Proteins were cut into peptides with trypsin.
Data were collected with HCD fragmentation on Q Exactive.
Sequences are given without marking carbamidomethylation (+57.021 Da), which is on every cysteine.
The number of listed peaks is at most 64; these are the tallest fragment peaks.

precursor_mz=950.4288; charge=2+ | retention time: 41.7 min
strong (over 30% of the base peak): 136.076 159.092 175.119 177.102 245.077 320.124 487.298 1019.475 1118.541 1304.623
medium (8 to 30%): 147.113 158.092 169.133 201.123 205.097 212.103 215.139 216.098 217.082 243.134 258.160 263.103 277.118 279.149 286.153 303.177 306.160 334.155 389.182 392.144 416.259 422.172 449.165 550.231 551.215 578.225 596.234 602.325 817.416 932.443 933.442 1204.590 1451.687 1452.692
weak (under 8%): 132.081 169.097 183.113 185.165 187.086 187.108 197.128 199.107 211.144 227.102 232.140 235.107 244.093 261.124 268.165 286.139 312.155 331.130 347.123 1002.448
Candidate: GFDEFWVSDNTDALQR, 0.99
Formula: C84H118N22O29
Mass error: -0.2 ppm
Share of listed intensity explained: 74%
Bonds covered: 13 of 15
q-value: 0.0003
Residues the ladder does not order: G1-F2, N10-T11
Assigned peaks: y1 +R = 175.119, y2 +Q = 303.177, y3 +L = 416.259, y4 +A = 487.298, y5 +D = 602.325, y7 +NT = 817.416, y8 +D = 932.443, y9 +S = 1019.475, y10 +V = 1118.541, y11 +W = 1304.623, y12 +F = 1451.687, b2 +GF = 205.097, b3 +D = 320.124, b4 +E = 449.165, b5 +F = 596.234, y1-17 = 158.092, y2-17 = 286.153, y9-17 = 1002.448, b2-18 = 187.086, b5-18 = 578.225, a2 = 177.102, int. VS-18 = 169.097, int. VS = 187.108, int. NT = 216.098, int. TD = 217.082, int. FD-28 = 235.107, int. DE = 245.077, int. FD = 263.103, int. EF = 277.118, int. FW-28 = 306.160, int. FW = 334.155, int. FDE = 392.144, W immonium = 159.092, y8+i = 933.442, y12+i = 1452.692